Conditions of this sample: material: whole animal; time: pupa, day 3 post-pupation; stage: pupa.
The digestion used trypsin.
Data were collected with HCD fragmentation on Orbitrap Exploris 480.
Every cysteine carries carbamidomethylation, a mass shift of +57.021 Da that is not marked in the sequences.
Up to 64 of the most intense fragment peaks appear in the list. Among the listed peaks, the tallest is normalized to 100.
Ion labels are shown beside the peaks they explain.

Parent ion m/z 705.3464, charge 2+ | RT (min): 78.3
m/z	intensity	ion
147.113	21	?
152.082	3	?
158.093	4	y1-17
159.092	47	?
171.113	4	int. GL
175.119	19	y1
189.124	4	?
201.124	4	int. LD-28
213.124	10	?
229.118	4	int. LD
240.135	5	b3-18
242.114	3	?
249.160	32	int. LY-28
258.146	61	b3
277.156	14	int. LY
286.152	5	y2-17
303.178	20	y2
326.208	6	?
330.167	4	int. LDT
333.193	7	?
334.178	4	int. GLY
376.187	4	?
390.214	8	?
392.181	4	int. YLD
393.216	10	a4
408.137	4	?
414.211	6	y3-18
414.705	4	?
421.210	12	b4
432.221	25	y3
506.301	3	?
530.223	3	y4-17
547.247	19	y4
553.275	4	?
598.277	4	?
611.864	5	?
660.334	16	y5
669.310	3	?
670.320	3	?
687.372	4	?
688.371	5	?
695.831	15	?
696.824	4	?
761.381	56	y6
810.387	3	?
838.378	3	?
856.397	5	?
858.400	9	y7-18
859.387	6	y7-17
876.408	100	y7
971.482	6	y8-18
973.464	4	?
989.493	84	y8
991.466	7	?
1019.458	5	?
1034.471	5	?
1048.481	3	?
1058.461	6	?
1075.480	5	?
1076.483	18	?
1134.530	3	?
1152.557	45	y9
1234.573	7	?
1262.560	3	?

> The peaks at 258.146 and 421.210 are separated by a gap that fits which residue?
The residue mass of tyrosine (Y) is 163.063, which matches the gap of 163.064.

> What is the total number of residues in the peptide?
12 amino acid residues.

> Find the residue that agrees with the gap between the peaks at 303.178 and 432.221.
The interval measures 129.043 and matches glutamate (E), residue mass 129.043.

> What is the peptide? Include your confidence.
1. SGLYLDTLDEQR (prob. 0.90)

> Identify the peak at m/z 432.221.
The ion at m/z 432.221 is y3, corresponding to the last 3 residues (EQR), charge 1+.

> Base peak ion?
The m/z 876.408 peak is y7, meaning the last 7 residues (DTLDEQR), charge 1+.

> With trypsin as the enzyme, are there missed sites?
Missed sites: 0.

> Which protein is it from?
KETTIN (Bmkettin, Q8T103), residues 2074 to 2085.